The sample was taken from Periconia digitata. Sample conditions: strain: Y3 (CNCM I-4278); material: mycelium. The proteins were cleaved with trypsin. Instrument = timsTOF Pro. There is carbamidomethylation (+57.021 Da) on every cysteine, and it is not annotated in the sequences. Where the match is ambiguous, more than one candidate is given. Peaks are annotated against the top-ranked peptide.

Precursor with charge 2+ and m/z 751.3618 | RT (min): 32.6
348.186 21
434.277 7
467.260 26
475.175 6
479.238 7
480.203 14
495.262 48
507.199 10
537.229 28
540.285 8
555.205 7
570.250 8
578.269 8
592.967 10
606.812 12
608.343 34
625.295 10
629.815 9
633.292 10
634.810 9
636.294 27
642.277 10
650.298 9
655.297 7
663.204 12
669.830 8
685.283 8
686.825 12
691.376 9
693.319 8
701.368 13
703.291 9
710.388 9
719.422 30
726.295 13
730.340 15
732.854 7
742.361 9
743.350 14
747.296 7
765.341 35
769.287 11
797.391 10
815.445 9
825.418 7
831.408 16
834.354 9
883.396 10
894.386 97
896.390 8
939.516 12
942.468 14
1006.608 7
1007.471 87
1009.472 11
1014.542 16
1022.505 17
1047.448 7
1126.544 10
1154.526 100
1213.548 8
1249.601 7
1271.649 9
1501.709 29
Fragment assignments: {"b3": 348.186, "a4": 467.260, "y4": 480.203, "b4": 495.262, "y5": 537.229, "b5": 608.343, "y11-H2O++": 625.295, "y6": 636.294, "y12++": 669.830, "p-H2O++": 742.361, "y7": 765.341, "y8": 894.386, "y9": 1007.471, "b9": 1022.505, "y10": 1154.526, "y11-H2O": 1249.601, "p": 1501.709}
Call: YALFIEEVGGM[Oxidation]EK 99%
Elemental formula: C68H104N14O22S; Theoretical neutral mass: 1500.7170 Da; Bond coverage: 8 of 12; Protein: Importin subunit alpha (PDIGIT_LOCUS14396, A0A9W4UVN4); Observed mass: 1500.709 Da; Residues the ladder does not order: A2-L3, G10-K13